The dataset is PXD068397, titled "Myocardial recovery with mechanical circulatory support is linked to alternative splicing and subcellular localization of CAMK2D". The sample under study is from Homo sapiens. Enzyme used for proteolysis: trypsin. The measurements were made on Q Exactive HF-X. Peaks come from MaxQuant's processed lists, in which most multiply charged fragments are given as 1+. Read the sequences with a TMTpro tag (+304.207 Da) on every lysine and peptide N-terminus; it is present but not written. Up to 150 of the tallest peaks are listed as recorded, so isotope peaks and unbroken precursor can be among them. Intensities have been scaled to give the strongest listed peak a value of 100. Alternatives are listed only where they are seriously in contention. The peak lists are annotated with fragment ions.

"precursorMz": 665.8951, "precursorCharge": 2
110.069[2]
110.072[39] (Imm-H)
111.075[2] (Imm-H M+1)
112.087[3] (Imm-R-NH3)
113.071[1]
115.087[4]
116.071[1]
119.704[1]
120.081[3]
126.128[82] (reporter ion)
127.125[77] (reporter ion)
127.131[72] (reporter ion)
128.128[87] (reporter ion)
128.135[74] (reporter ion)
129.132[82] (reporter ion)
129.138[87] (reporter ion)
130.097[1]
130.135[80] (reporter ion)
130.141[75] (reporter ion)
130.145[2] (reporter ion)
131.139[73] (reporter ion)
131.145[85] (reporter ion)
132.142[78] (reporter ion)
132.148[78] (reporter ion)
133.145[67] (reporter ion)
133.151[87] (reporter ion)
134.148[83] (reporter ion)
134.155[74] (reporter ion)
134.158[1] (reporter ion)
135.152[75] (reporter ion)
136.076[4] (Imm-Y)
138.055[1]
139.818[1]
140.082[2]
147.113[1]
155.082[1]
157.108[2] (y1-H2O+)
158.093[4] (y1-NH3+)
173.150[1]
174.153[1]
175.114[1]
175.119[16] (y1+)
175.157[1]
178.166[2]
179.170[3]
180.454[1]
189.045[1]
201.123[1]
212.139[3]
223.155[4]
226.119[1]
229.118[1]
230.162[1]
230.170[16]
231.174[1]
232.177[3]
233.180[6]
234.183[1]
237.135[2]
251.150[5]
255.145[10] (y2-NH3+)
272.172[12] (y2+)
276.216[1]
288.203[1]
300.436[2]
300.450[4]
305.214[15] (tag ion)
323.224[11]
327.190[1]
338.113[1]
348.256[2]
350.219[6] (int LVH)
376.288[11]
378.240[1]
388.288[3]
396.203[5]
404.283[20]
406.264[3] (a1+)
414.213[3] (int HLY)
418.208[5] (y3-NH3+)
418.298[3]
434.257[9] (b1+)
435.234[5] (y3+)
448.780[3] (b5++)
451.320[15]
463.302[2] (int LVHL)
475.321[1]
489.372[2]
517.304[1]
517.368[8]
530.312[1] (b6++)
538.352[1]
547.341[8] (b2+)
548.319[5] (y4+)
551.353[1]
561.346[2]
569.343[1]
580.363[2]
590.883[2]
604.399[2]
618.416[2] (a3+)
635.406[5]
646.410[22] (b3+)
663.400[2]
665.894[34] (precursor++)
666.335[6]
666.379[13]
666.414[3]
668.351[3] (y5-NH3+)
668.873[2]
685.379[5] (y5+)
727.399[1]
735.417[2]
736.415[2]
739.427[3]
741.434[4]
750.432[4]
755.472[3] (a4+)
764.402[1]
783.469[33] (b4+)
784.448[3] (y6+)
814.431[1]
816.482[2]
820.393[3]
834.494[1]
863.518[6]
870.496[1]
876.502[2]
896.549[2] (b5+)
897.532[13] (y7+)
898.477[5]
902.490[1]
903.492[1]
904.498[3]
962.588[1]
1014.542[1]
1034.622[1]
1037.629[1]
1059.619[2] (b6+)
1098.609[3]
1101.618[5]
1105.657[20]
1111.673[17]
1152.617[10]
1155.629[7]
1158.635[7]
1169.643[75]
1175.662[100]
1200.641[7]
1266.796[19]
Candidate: ELVHLYPR (confidence 0.99)
Formula: C56[13C]7H100N14[15N]2O15
Monoisotopic mass: 1329.7730 Da
Intensity explained: 76%
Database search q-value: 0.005
Protein: Serine--tRNA ligase, mitochondrial (SARS2, Q9NP81)
Location: 148-155
Neutral mass: 1329.776 Da